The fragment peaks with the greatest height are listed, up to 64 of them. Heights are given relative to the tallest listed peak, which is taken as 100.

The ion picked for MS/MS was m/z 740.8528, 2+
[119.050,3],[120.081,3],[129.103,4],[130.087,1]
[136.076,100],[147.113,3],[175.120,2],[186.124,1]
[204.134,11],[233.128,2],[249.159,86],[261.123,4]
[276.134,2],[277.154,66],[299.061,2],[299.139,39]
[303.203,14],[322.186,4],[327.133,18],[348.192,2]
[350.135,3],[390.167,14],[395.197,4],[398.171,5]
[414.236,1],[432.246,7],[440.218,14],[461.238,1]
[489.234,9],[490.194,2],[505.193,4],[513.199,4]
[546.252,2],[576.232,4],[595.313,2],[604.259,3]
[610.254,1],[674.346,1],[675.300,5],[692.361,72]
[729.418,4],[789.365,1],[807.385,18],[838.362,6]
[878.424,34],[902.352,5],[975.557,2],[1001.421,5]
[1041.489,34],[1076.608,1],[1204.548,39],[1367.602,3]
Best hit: LYYYADPYEVGK
Match confidence: 99%
Could also be: none close
Modified residues: none | Formula: C72H97N13O21 | Monoisotopic mass: 1479.6922 Da | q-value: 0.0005 | Observed mass: 1479.691 Da | Residues whose order the peaks leave open: L1-Y2
Peak labels: y_1-H2O 129.103; y_1-NH3 130.087; Imm-Y 136.076; y_1 147.113; y_2-H2O 186.124; y_2 204.134; int PY-CO 233.128; a_2 249.159; int PY 261.123; b_2 277.154; int YY-CO 299.139; y_3 303.203; int YY 327.133; int YAD 350.135; int PYE 390.167; y_7-H2O^2 395.197; int YYA 398.171; y_4-H2O 414.236; y_4 432.246; b_3 440.218; int PYEV 489.234; int YYY 490.194; int DPYE 505.193; int YYAD 513.199; int PYEVG 546.252; y_5 595.313; y_6-H2O 674.346; y_11-H2O^2 675.300; y_6 692.361; y_7 807.385; y_8 878.424; y_9 1041.489; y_10 1204.548

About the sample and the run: Taxonomy: Arabidopsis thaliana. Recorded for this sample: strain: Col-0; material: root; treatment: biotin 150 µM, 1 h; extract: streptavidin pull-down of biotinylated proteins. Cleaved with trypsin. The spectra were recorded on Q Exactive HF. The peak lists were processed by MaxQuant, which moves fragments of known charge to their 1+ m/z.